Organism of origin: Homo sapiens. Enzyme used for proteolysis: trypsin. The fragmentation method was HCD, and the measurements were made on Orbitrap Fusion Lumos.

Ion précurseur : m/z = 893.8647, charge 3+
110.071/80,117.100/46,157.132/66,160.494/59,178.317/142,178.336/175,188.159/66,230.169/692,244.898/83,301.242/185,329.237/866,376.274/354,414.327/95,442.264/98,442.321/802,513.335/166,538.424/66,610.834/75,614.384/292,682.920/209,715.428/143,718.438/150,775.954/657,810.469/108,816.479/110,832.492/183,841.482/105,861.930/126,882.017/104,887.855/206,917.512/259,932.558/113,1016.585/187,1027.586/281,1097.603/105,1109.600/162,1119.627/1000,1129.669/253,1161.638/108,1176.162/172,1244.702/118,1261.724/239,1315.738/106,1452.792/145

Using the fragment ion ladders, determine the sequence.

Precursor at m/z 893.8647 and 3+, hence neutral mass 2678.572 Da.

Series: y; read from: C-terminus; start: water plus a proton (19.018):
y1 376.274: +357.256 = K(+229.16)
y2 513.335: +137.061 = H
y3 614.384: +101.049 = T
y4 715.428: +101.044 = T
y5 816.479: +101.051 = T
y6 917.512: +101.033 = T
y7 1016.585: +99.073 = V
y8 1129.669: +113.084 = L/I
y9 1244.702: +115.033 = D
y10 1315.738: +71.036 = A
y11 1452.792: +137.054 = H
Delta mass, final y ion to intact peptide (MH+): 1226.79 = a gap (residues unknown)

b fragments, read from the N-terminus, starting with one proton (1.007):
b1 329.237: +328.230 = V with the terminal +229.16
b2 442.321: +113.084 = L/I

Given the precursor mass, the b ion at 442.321 and the y ion at 1452.792 break bonds that are 785.47 apart: a gap (residues unknown)

Sequence with mass gaps: (tmt)-VL<gap 785.47>HADLVTTTTHK(tmt). Leu and Ile weigh the same, so both are written L.

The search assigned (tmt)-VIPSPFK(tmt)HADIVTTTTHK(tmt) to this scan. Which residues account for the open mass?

785.47 Da is PSPFK(tmt), whose residues add up to 785.464.
Peptide mass: 2678.573 Da (calculated).

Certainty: 99%
Marked peaks:
376.274	y1+
513.335	y2+
614.384	y3+
715.428	y4+
816.479	y5+
917.512	y6+
1016.585	y7+
1129.669	y8+
1244.702	y9+
1315.738	y10+
1452.792	y11+
1027.586	y14++
1119.627	y16++
1176.162	y17++
329.237	b1+
442.321	b2+
682.920	b8++
718.438	b9++
775.954	b10++
832.492	b11++
882.017	b12++
932.558	b13++
301.242	a1+
414.327	a2+
887.855	p-H2O+++
110.071	immonium H
230.169	cleaved tag